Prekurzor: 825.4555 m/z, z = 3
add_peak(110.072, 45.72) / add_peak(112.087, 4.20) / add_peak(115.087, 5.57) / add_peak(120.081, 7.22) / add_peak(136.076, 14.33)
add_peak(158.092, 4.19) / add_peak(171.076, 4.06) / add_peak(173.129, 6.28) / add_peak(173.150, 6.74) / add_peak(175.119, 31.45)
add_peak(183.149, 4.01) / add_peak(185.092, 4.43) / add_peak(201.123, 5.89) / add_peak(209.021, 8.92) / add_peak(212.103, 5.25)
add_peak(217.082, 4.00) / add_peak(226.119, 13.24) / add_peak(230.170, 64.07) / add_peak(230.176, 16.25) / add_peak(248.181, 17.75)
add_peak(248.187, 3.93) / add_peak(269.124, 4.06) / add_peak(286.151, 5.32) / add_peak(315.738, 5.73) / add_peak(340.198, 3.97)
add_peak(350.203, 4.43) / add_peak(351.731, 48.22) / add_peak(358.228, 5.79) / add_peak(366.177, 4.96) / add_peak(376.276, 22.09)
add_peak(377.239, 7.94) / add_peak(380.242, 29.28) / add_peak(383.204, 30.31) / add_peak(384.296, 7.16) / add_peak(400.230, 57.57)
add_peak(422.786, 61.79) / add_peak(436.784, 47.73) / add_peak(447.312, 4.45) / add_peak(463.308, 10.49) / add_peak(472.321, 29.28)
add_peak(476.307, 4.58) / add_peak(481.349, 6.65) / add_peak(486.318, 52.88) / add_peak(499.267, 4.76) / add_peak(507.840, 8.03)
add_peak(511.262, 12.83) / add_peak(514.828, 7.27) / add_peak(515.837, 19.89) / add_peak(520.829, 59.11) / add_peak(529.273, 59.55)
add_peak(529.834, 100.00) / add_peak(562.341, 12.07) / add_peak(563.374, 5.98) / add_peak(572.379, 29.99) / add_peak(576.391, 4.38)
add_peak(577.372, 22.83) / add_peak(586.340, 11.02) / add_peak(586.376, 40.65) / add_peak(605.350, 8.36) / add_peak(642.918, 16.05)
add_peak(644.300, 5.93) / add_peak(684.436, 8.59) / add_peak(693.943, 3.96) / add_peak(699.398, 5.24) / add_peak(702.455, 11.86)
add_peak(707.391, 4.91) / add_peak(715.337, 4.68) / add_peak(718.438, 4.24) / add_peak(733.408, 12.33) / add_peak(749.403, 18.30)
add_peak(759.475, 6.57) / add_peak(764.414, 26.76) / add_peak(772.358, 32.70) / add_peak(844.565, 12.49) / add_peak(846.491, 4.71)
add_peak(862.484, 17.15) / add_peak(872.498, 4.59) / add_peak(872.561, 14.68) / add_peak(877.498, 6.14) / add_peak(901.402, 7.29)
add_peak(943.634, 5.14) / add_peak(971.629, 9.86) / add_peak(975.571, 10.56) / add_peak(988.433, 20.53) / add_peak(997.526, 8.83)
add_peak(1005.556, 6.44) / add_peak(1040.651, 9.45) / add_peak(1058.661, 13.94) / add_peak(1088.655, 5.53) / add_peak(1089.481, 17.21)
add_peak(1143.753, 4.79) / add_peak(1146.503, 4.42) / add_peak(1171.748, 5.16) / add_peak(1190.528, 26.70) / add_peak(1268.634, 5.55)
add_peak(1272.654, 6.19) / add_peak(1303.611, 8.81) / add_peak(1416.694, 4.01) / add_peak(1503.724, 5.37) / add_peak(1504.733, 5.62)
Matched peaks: 175.12: y1 +R | 400.23: y3 +PQ | 529.27: y4 +E | 644.30: y5 +D | 715.34: y6 +A | 772.36: y7 +G | 901.40: y8 +E | 988.43: y9 +S | 1089.48: y10 +T | 1190.53: y11 +T | 1303.61: y12 +L | 1416.69: y13 +L | 1503.72: y14 +S | 702.46: b2 +[+229.1629]-K[+229.1629]D | 351.73: b2²⁺ | 759.48: b3 +G | 380.24: b3²⁺ | 872.56: b4 +L | 436.78: b4²⁺ | 971.63: b5 +V | 486.32: b5²⁺ | 1058.66: b6 +S | 529.83: b6²⁺ | 1171.75: b7 +L | 586.38: b7²⁺ | 642.92: b8²⁺ +L | 158.09: y1-NH3 | 286.15: y2-NH3 | 383.20: y3-NH3 | 511.26: y4-H2O | 1040.65: b6-H2O | 520.83: b6-H2O²⁺ | 577.37: b7-H2O²⁺ | 844.57: a4 | 943.63: a5 | 1143.75: a7 | 173.13: int(SL-CO) | 201.12: int(SL) | 217.08: int(SE) | 226.12: int(PQ) | 112.09: imm R-NH3 | 230.17: cleaved tag | 1504.73: y14+i
Likeliest peptide: [+229.1629]-K[+229.1629]DGLVSLLTTSEGADEPQR (0.99)
Mods: a TMT 6/10/11-plex tag on the N-terminus and a TMT 6/10/11-plex tag on K1; Molecular formula: C100[13C]8H182N26[15N]2O37; Mass error: +0.7 ppm; Share of listed intensity explained: 61%; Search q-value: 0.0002; Protein: Galactokinase (GALK1, P51570); Taxon: Homo sapiens; Order not shown by the fragments: K1-D2, P17-Q18
Likely interfering peptide: [+229.1629]-QVEYLLIHGTADDNVHFQQSAQISK[+229.1629] (4+, m/z 825.69): 376.28: y1 | 463.31: y2 | 576.39: y3 | 586.34: b3 | 749.40: b4 | 862.48: b5 | 975.57: b6 | 1088.66: b7

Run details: This one is from Homo sapiens. Experimental condition: run type: fraction series; material: cells; fraction: 5. Enzyme used for proteolysis: trypsin. Spectra were recorded on Q Exactive HF using HCD fragmentation.